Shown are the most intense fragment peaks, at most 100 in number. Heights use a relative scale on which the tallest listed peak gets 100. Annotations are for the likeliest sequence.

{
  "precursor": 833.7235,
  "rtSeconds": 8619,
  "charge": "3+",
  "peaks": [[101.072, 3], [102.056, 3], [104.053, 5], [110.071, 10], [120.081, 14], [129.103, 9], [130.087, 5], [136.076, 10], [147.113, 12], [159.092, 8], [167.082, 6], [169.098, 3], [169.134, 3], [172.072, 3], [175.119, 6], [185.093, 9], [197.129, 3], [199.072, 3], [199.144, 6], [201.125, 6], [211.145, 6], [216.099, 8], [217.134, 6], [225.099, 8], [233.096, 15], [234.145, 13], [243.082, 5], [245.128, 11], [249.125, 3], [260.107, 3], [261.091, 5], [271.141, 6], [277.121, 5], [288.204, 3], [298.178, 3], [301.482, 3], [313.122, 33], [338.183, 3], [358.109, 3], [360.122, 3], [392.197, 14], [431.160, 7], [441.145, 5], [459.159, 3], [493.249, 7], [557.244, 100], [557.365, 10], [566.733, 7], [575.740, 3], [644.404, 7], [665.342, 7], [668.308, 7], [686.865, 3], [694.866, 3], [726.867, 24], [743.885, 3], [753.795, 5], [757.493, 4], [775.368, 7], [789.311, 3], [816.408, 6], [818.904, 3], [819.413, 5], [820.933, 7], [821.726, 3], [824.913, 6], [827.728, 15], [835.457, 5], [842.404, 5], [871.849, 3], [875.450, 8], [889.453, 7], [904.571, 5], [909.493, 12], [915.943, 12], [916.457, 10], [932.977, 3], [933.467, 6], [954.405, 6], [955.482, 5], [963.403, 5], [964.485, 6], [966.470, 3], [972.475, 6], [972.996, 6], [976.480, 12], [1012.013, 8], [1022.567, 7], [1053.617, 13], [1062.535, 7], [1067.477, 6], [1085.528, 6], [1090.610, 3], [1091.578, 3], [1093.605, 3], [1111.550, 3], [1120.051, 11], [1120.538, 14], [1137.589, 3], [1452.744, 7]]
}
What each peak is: 147.113 y1 +K, 234.145 y2 +S, 557.365 y5 +PLL, 644.404 y6 +S, 757.493 y7 +L, 1090.610 y10 +DAF, 743.885 y13++ +HMQ, 820.933 y15++ +GP, 889.453 y16++ +H, 932.977 y17++ +S, 976.480 y18++ +S, 1012.013 y19++ +A, 1062.535 y20++ +T, 1120.051 y21++ +D, 261.091 b2 +EM, 575.740 b11++, 871.849 b16++, 129.103 y1-H2O, 130.087 y1-NH3, 1111.550 y21-NH3++, 243.082 b2-H2O, 358.109 b3-H2O, 459.159 b4-H2O, 566.733 b11-H2O++, 753.795 b14-H2O++, 789.311 b15-H2O++, 963.403 b18-NH3++, 102.056 a1, 233.096 a2, 827.728 p-H2O+++, 298.178 internal LSP, 101.072 immonium Q, 104.053 immonium M, 110.071 immonium H, 120.081 immonium F
First choice: EMDTASSHGPHMQDAFLSPLLSK - 0.99
Mods: none
Molecular formula: C107H167N29O36S2
Calculated mass: 2498.1570 Da
Precursor error: -3.3 ppm
Share of listed intensity explained: 31%
Backbone bonds with an ion: 15 of 22
Source protein: Guanine nucleotide exchange factor subunit RIC1 (RIC1, E1BZU6)
Taxon: Gallus gallus
Order not shown by the fragments: E1-M2, G9-P10, M12-Q13, D14-F16, P19-L21

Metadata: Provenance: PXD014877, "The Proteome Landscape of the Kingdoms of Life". A survey of the proteomes of about 100 taxonomically diverse organisms from all kingdoms of life (bacteria, archaea, protists, fungi, plants, animals), measured with one standardized workflow using a microstructured chromatography column. Eukaryotic digests were split into 8 high-pH reversed-phase fractions, while prokaryotes were measured as single runs. The data are used to compare proteome composition across species and to train peptide property prediction. Recorded for this sample: organism: Gallus gallus; fraction: high-pH fraction 7. The protein sample was treated with trypsin for digestion. These are HCD spectra acquired on Q Exactive.